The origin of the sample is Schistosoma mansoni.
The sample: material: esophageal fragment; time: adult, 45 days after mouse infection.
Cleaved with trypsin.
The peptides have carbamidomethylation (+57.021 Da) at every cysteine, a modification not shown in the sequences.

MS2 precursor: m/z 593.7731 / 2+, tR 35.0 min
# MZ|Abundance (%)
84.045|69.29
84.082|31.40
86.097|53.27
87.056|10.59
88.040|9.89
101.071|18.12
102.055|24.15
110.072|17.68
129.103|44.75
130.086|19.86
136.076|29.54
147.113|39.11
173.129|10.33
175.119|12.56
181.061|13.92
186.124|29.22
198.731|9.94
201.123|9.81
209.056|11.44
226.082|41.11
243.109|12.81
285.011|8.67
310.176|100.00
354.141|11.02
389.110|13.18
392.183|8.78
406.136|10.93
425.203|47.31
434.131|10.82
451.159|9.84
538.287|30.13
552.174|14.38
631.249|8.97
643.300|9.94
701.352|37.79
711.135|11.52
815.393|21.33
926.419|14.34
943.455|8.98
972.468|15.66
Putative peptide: ENQNYLDYK [99%]
Elemental formula: C52H75N13O19
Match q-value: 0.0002
Protein's organism: Schistosoma mansoni
Measured neutral mass: 1185.532 Da
Fragment matches: 84.045 is immonium E-H2O; 84.082 is immonium K-NH3; 86.097 is immonium L/I; 87.056 is immonium N; 88.040 is immonium D; 101.071 is immonium Q; 102.055 is a1+; 129.103 is y1-H2O+; 130.086 is y1-NH3+; 136.076 is immonium Y; 147.113 is y1+; 226.082 is b2-H2O+; 243.109 is int(NQ); 310.176 is y2+; 354.141 is b3-H2O+; 392.183 is int(YLD); 425.203 is y3+; 538.287 is y4+; 631.249 is b5-H2O+; 701.352 is y5+; 815.393 is y6+; 926.419 is y7-NH3+; 943.455 is y7+